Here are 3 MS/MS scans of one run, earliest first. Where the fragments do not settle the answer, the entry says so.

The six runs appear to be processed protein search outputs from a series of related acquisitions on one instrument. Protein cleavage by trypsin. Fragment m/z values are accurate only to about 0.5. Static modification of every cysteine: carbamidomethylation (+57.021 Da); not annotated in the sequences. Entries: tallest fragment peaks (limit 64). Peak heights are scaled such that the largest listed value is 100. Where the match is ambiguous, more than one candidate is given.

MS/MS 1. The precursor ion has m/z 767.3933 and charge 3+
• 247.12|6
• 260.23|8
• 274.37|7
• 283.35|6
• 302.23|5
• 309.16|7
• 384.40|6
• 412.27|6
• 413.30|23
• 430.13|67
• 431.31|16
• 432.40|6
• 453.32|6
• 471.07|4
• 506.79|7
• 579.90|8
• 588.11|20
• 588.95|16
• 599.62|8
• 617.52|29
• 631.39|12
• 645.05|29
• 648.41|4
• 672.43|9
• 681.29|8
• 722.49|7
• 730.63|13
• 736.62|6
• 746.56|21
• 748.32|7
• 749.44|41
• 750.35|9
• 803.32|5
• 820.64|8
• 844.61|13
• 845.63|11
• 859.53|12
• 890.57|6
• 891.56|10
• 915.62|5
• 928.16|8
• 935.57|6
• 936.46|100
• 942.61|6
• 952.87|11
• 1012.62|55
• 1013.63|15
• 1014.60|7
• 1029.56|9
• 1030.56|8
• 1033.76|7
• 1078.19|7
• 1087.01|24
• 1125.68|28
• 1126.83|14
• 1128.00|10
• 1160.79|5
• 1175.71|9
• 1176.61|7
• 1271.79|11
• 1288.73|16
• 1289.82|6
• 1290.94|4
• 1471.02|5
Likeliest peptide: KGEDPFRTEDLPANLGYHLK
Chance of being right: 0.99
Also possible: none close
Molecular formula: C103H158N28O32
Monoisotopic mass: 2299.1597 Da
Error: -0.7 ppm
Explained intensity: 58%
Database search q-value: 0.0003
Labelled peaks: 260.23: y2+, 617.52: y5+, 730.63: y6+, 844.61: y7+, 915.62: y8+, 1012.62: y9+, 506.79: y9++, 1125.68: y10+, 1471.02: y13+, 936.46: y16++, 1087.01: y19++, 430.13: b4+, 1175.71: b10+, 1288.73: b11+, 645.05: b11++, 952.87: b17++, 412.27: b4-H2O+, 413.30: b4-NH3+, 431.31: b4+ isotope, 1013.63: y9+ isotope, 1126.83: y10+ isotope, 1176.61: b10+ isotope, 1289.82: b11+ isotope

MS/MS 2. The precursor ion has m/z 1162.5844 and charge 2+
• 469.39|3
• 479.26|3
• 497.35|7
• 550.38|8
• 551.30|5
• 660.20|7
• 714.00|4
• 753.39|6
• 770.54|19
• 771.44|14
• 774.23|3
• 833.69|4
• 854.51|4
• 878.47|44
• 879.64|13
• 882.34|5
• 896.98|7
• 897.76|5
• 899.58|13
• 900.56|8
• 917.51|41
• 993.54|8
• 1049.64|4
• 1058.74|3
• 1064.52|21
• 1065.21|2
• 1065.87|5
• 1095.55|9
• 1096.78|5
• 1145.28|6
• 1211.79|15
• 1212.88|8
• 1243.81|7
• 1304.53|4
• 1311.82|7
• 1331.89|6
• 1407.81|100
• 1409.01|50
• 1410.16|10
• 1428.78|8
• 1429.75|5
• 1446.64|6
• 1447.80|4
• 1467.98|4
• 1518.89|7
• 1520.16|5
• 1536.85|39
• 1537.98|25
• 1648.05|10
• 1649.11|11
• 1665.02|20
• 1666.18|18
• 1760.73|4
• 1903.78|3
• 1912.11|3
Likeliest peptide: ECLEKQEPVFADTNLYVLR
Chance of being right: 0.99
Also possible: none close
Molecular formula: C103H162N26O33S
Monoisotopic mass: 2323.1518 Da
Error: +1.0 ppm
Explained intensity: 71%
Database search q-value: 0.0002
Labelled peaks: 550.38: y4+, 878.47: y7+, 993.54: y8+, 1064.52: y9+, 1211.79: y10+, 1407.81: y12+, 1536.85: y13+, 1665.02: y14+, 896.98: y15++, 660.20: b5+, 917.51: b7+, 1331.89: b11+, 1446.64: b12+, 1518.89: y13-H2O+, 1648.05: y14-NH3+, 770.54: b6-H2O+, 899.58: b7-H2O+, 1095.55: b9-H2O+, 1243.81: b10-NH3+, 1428.78: b12-H2O+, 879.64: y7+ isotope, 1212.88: y10+ isotope, 1447.80: b12+ isotope, 1537.98: y13+ isotope, 1649.11: y14-NH3+ isotope, 1666.18: y14+ isotope

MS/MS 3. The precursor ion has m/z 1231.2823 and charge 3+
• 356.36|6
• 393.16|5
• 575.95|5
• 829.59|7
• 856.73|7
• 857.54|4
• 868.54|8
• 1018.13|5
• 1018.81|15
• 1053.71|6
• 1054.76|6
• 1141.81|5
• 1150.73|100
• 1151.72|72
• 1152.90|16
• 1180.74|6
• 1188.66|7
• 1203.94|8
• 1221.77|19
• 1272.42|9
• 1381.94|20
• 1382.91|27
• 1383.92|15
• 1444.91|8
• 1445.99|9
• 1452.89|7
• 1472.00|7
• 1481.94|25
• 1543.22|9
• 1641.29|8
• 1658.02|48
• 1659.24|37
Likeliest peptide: KCLGELICTLNAANVPAGTEVVCAPPTAYIDFAR
Chance of being right: 0.60
Also possible: other [0.40]
Labelled peaks: 1053.71: y9+, 1150.73: y10+, 575.95: y10++, 1221.77: y11+, 1381.94: y12+, 1018.13: y19++, 1188.66: b10+, 1444.91: b13+, 1658.02: b15+, 829.59: b15++, 1445.99: b28-H2O++, 1151.72: y10+ isotope